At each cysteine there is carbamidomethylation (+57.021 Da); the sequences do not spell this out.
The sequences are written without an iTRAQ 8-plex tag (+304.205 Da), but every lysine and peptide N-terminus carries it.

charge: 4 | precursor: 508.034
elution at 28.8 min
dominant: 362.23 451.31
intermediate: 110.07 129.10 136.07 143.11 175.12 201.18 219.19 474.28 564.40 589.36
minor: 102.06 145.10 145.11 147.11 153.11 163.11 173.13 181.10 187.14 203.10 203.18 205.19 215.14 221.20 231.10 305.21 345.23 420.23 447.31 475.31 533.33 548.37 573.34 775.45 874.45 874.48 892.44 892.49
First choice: GLNSESITEETLK
Certainty: 90%
Also possible: nothing close
Modifications: only the fixed ones; Calculated mass: 2028.1200 Da; Cleavages seen: 5 of 12; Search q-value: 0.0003; From protein: carbamoyl-phosphate synthase (ammonia) (CPS1, A0ABI7Z2X9); Protein positions: 906-918; Protein's organism: Felis catus
Interpreted peaks:
451.31 y1
362.23 b1
589.36 b3
564.40 y2
475.31 b2
305.21 intact tag
102.06 E immonium
447.31 a2
874.45 b6-H2O

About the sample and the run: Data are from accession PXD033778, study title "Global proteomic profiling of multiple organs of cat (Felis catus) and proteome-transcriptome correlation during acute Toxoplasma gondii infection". The biological material was derived from Felis catus. Sample conditions: time: 7 days post-infection. Digestion protease: trypsin. The spectra were recorded on TripleTOF 5600.